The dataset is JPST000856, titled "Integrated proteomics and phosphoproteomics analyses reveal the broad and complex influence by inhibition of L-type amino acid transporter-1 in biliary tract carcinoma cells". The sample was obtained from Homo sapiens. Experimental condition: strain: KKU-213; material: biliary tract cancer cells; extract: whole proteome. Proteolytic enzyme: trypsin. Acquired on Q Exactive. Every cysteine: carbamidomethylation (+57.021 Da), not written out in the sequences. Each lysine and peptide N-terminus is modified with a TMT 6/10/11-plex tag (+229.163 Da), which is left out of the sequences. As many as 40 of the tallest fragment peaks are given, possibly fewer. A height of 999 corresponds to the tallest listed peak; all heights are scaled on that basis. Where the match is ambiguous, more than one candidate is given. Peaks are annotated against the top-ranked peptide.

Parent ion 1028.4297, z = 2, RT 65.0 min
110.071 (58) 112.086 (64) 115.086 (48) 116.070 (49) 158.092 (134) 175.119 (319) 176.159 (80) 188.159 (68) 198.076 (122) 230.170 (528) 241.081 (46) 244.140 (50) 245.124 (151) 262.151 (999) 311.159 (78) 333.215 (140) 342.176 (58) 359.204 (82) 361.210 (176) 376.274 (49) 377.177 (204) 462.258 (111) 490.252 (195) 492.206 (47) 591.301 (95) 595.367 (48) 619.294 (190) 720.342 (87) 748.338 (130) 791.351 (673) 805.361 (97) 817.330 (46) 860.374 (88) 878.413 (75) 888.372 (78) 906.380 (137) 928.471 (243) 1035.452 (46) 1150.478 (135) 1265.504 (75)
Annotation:
y(1) +R 175.119
y(2) +S 262.151
y(3) +D 377.177
y(4) +D 492.206
y(7) +GLE 791.351
y(8) +N(deam) 906.380
b(1) +M 361.210
b(2) +E 490.252
b(3) +E 619.294
b(4) +E 748.338
b(5) +G 805.361
b(7) +TE 1035.452
b(8) +D 1150.478
b(9) +N(deam) 1265.504
y(1)-NH3 158.092
y(2)-H2O 244.140
y(2)-NH3 245.124
y(8)-H2O 888.372
a(1) 333.215
a(2) 462.258
a(3) 591.301
a(4) 720.342
imm(R-NH3) 112.086
tag ion 230.170
Candidates, best first:
#1 MEEEGTEDN(deam)GLEDDSR - almost certain
Modifications: deamidation on N9; Formula: C77[13C]4H127N20[15N]O39S; Calculated monoisotopic mass: 2054.8425 Da; Precursor mass error: +1.1 ppm; Explained intensity: 80%; Bonds covered: 12 of 15; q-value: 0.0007